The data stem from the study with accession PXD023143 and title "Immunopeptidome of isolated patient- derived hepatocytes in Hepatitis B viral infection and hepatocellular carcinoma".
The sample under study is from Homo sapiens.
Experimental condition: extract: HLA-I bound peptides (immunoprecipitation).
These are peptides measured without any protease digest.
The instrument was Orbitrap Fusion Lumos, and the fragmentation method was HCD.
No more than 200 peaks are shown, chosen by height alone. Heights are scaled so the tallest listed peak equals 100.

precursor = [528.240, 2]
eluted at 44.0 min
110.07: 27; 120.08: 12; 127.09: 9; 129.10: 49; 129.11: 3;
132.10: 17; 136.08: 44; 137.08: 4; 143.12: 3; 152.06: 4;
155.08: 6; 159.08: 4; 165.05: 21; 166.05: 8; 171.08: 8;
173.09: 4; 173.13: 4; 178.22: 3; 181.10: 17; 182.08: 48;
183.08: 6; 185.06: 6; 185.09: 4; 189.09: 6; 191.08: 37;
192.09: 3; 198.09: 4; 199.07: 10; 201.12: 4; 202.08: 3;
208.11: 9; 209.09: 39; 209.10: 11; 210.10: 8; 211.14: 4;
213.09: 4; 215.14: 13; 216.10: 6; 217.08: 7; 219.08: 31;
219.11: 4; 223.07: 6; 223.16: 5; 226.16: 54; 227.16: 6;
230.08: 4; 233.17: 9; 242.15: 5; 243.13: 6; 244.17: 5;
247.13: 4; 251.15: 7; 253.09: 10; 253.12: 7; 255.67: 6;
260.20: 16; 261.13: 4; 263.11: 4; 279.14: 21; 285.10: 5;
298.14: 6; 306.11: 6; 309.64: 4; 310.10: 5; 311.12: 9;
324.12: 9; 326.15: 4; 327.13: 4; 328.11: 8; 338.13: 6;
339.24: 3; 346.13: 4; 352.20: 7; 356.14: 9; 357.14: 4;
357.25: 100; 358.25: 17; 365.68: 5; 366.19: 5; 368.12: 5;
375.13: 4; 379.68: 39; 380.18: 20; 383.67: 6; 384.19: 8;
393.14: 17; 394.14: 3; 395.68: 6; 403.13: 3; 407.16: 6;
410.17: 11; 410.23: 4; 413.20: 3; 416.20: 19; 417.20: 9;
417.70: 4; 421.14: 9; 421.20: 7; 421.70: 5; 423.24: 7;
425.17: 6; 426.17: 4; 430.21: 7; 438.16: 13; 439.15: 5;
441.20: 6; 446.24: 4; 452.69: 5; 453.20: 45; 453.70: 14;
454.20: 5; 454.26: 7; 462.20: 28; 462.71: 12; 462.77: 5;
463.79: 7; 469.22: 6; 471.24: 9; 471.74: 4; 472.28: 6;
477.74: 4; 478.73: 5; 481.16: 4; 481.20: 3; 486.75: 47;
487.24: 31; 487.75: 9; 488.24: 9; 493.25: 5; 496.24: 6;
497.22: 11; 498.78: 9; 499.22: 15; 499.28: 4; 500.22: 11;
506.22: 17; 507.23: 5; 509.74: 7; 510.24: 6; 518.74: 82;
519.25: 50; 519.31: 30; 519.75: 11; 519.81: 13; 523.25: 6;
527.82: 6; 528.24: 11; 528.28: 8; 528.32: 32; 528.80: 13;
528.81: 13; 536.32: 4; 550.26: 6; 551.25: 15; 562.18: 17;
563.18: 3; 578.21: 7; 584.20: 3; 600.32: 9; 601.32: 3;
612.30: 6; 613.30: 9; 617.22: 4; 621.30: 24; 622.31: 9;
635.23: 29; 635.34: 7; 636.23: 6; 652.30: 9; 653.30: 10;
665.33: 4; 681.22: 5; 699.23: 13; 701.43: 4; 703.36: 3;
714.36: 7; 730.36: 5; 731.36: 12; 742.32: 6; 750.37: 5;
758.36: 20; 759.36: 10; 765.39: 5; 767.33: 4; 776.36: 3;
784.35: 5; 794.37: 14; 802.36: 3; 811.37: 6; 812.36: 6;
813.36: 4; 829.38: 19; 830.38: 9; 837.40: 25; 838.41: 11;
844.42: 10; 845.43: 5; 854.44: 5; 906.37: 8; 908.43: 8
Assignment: M[+15.9949]ASDYDPKL (confidence 0.99)
Chemical formula: C45H70N10O17S | Calculated mass: 1054.4641 Da | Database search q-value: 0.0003 | Protein: Transcription factor HIVEP2 (HIVEP2, P31629) | Taxon: Homo sapiens
Ion assignments: 132.10 [y1] | 136.08 [Imm-Y] | 137.08 [Imm-Y 13C] | 155.08 [b2-CH4SO] | 191.08 [a2] | 192.09 [a2 13C] | 219.08 [b2] | 260.20 [y2] | 306.11 [b3] | 339.24 [y3-H2O] | 357.14 [b4-CH4SO] | 357.25 [y3] | 358.25 [y3 13C] | 403.13 [b4-H2O] | 421.14 [b4] | 472.28 [y4] | 481.16 [internal-SDYD] | 496.24 [prec-CH4SO(2+)] | 528.24 [prec(2+)] | 584.20 [b5] | 635.23 [b6-CH4SO] | 635.34 [y5] | 636.23 [b6-CH4SO 13C] | 681.22 [b6-H2O] | 699.23 [b6] | 750.37 [y6] | 837.40 [y7] | 838.41 [y7 13C] | 906.37 [b8-H2O] | 908.43 [y8]